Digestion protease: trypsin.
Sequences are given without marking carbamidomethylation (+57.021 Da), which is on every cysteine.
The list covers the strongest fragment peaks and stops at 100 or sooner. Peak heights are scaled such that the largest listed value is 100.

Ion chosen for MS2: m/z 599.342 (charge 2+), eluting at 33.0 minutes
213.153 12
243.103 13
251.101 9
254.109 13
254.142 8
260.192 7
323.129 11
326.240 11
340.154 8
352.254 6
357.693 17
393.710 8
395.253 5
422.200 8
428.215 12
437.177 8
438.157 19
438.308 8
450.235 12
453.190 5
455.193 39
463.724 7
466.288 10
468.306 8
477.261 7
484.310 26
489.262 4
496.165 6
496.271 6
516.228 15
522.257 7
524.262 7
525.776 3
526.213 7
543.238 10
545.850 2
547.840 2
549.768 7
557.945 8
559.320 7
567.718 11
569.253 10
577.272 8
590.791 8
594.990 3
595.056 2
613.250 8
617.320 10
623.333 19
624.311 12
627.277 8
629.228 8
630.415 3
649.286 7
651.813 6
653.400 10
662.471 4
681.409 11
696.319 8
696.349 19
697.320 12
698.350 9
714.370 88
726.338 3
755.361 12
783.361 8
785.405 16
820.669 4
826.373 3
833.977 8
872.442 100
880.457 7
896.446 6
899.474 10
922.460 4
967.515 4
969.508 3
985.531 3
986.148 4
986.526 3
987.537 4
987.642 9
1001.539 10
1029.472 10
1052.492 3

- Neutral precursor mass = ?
  The calculation (m/z − 1.00728) × 2 returns 1196.669 Da.

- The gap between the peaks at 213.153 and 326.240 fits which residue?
  They sit 113.087 apart, and that matches leucine or isoleucine (L/I) (residue mass 113.084).

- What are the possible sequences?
  VIISAPAGNDLK (prob. 99%)

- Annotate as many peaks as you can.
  {"260.192": "y2", "489.262": "y4", "617.320": "y6", "714.370": "y7", "357.693": "y7++", "785.405": "y8", "872.442": "y9", "985.531": "y10", "213.153": "b2", "326.240": "b3", "484.310": "b5", "696.349": "y7-H2O", "428.215": "y9-NH3++", "967.515": "y10-H2O", "986.526": "y10 iso1"}

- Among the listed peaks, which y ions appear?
  y2, y4, y6, y7, y8, y9 and y10.